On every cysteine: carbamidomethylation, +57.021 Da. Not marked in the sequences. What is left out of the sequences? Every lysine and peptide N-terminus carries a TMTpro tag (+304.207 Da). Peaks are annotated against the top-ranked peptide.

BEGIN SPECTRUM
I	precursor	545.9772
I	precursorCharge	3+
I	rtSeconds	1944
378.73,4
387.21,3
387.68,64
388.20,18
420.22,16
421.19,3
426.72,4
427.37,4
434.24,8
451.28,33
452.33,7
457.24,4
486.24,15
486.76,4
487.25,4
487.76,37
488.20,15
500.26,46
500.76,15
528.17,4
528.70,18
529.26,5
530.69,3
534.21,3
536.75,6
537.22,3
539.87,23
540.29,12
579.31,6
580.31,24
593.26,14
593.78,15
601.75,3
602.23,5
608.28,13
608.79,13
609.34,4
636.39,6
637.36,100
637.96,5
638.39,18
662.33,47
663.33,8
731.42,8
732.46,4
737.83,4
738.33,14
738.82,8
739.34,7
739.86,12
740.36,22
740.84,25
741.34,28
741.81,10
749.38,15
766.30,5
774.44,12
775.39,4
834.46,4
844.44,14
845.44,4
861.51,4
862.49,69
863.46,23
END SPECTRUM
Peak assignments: 451.28: y1 +K; 580.31: y2 +E; 637.36: y3 +G; 774.44: y4 +H; 387.68: y4++; 487.76: y6++ +SL; 662.33: b3 +ELD; 749.38: b4 +S; 862.49: b5 +L; 500.26: b6++ +H; 528.70: b7++ +G; 844.44: b5-H2O; 540.29: p-H2O+++; 452.33: y1 isotope; 663.33: b3 isotope; 775.39: y4 isotope; 845.44: b5-H2O isotope; 863.46: b5 isotope
Peptide matches: {"ELDSLHGEK": 0.99}
Modified residues: only the fixed ones
Chemical formula: C59[13C]14H120N14[15N]4O23
Monoisotopic mass: 1634.9125 Da
Backbone bonds with an ion: 6 of 8
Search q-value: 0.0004
Protein: Synaptonemal complex central element protein 1 (SYCE1, Q8N0S2)
Residues: 87-95
Protein's organism: Homo sapiens
Residues whose order the peaks leave open: E1-D3

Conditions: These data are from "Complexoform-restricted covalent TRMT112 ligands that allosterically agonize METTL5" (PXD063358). Species sampled: Homo sapiens. Recorded for this sample: strain: Ramos; material: cells; extract: streptavidin enrichment of probe-labelled proteins (protein-directed ABPP); method: TMT multiplex, MS3, Orbitrap; multiplexed conditions: DMSO or competitors FWG-1A, FWG-1B, FWG-2A, FWG-2B (50 µM, 3 h) followed by alkyne probes FWG-3A, FWG-3B, FWG-4A, FWG-4B (10 µM, 1 h); fraction: 05. For digestion, trypsin was used. The peptide ions were fragmented by CID. Low-resolution MS/MS; allow 0.5 m/z on fragment masses.